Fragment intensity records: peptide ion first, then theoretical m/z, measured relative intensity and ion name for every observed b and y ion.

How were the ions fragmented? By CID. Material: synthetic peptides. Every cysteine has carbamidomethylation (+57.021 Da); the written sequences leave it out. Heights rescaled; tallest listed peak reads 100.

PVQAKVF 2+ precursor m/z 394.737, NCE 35
592.345 100 y5; 197.128 42 b2; 312.197 31 b6 2+; 166.086 25 y1; 464.287 24 y4; 623.388 23 b6; 325.187 20 b3; 524.319 16 b5; 265.155 13 y2; 691.414 11 y6
346.211 9 y6 2+; 262.663 3 b5 2+; 296.676 2 y5 2+

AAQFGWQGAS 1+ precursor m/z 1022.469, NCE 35
917.426 100 b9; 789.368 51 b7; 661.309 36 b6; 752.336 19 y7; 846.389 19 b8; 880.395 13 y8; 548.246 5 y5; 605.268 5 y6; 475.230 2 b5; 951.432 2 y9

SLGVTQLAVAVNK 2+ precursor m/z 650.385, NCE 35
943.557 100 y9; 431.261 89 y4; 1039.615 76 b11; 261.156 50 y2; 869.509 50 b9; 530.330 45 y5; 601.367 45 y6; 1099.647 38 y11; 940.546 36 b10; 360.224 32 y3
714.451 28 y7; 770.441 24 b8; 842.509 23 y8; 699.404 18 b7; 357.213 16 b4; 258.145 14 b3; 586.320 12 b6; 550.327 9 y11 2+; 1153.658 8 b12; 458.261 7 b5
1042.625 7 y10; 201.123 5 b2; 606.869 4 y12 2+; 472.282 3 y9 2+; 521.816 3 y10 2+